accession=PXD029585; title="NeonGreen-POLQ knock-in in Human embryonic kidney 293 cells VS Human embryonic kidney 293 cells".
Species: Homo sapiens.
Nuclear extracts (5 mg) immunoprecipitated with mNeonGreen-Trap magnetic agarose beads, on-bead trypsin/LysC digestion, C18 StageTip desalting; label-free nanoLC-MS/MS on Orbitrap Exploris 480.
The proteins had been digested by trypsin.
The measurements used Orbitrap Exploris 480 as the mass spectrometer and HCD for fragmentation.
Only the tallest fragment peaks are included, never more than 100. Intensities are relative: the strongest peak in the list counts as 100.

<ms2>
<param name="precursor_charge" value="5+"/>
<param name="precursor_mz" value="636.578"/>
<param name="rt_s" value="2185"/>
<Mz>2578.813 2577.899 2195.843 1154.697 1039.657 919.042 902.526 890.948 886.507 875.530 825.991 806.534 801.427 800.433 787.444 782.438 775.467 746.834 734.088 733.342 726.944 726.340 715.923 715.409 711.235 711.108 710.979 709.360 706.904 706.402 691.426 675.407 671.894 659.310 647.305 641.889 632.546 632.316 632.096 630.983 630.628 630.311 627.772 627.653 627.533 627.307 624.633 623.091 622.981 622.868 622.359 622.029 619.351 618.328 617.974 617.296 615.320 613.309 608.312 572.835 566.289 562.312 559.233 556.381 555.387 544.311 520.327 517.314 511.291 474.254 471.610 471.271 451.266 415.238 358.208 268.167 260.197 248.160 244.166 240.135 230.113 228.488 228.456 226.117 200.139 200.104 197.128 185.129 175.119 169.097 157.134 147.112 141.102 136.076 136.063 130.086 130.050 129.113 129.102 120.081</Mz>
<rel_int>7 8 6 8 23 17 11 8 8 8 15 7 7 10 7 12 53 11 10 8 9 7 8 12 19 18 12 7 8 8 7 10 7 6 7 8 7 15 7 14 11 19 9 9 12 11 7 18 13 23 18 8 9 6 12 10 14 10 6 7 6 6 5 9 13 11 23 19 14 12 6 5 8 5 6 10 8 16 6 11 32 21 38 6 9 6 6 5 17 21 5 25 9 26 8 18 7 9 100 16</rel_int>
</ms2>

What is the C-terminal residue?
The residue is lysine (K).

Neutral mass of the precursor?
Subtract 1.00728 from the m/z and multiply the result by 5: 3177.854 Da.

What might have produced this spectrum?
TQKPPQKPAPAVVSVTPAVKDPLVKKPETK - 99%

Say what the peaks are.
129.102 is y(1)-H2O; 130.086 is y(1)-NH3; 147.112 is y(1); 230.113 is b(2); 240.135 is internal-APA; 248.160 is y(2); 268.167 is internal-PAV; 358.208 is b(3); 415.238 is b(12)^3; 451.266 is internal-QKPP; 474.254 is y(4); 517.314 is y(14)^3; 520.327 is y(9)^2; 619.351 is internal-PPQKPA; 622.359 is b(12)^2; 641.889 is y(11)^2; 671.894 is b(13)^2; 691.426 is y(12)^2; 706.402 is b(14)-H2O^2; 706.904 is b(14)-NH3^2; 715.409 is b(14)^2; 726.944 is y(13)^2; 775.467 is y(14)^2; 825.991 is y(15)^2; 875.530 is y(16)^2; 919.042 is y(17)^2; 1039.657 is y(9)

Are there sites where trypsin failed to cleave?
2, after K20 and K25.

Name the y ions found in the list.
y1, y2, y4, y9, y11, y12, y13, y14, y15, y16 and y17.

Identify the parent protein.
Integrator complex subunit 12 (INTS12, Q96CB8), residues 223 to 252.